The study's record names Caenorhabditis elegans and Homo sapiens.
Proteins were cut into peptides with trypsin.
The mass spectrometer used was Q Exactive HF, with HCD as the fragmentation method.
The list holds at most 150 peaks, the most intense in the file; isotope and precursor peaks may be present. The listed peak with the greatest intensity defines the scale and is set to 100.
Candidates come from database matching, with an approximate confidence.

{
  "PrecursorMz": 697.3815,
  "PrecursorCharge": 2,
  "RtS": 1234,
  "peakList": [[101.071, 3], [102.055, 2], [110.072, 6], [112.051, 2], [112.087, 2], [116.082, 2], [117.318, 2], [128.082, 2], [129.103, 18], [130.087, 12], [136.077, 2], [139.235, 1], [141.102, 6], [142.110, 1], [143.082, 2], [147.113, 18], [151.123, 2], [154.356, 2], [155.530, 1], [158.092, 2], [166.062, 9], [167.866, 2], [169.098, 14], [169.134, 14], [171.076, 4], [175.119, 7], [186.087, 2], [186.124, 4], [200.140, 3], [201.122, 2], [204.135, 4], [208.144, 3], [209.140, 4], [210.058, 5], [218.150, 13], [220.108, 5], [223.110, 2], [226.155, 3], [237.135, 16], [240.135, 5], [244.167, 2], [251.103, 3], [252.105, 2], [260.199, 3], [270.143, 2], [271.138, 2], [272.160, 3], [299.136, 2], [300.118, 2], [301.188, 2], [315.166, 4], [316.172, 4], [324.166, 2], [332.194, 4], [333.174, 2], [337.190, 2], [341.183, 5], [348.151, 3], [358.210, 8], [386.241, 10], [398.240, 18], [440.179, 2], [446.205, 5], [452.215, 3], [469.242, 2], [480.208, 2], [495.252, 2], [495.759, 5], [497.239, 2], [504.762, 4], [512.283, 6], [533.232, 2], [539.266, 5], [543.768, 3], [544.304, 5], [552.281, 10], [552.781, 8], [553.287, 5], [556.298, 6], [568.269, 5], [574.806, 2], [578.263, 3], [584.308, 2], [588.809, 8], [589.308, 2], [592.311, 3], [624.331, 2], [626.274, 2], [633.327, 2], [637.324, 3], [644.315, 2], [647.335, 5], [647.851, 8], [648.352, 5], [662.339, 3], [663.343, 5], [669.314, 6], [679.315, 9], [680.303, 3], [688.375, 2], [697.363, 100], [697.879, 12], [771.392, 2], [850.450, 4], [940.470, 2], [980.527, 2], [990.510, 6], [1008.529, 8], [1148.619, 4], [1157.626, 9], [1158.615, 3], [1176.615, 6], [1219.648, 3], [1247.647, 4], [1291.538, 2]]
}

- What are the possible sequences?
  VHSAIRADASPAAK
Est. probability: 98%

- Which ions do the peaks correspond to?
  110.072 imm H, 112.087 imm R-NH3, 129.103 y1-H2O, 130.087 y1-NH3, 147.113 y1, 200.140 y2-H2O, 201.122 y2-NH3, 209.140 a2, 218.150 y2, 237.135 b2, 240.135 PAA internal, 272.160 y3-NH3, 324.166 b3, 386.241 y4, 495.759 b10-H2O++, 504.762 b10++, 544.304 y6, 588.809 b12++, 589.308 b12++ 13C, 624.331 b13++, 647.851 y13++, 648.352 y13++ 13C, 688.375 precursor-H2O++, 850.450 b8, 980.527 a10, 990.510 b10-H2O, 1008.529 b10, 1148.619 a12, 1157.626 y12, 1158.615 b12-H2O, 1176.615 b12, 1219.648 a13, 1247.647 b13

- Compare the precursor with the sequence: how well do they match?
  Theoretical m/z = 697.3810, thus error = +0.8 ppm.

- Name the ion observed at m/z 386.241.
  m/z 386.241 = y4; the last 4 residues (PAAK), charge 1+.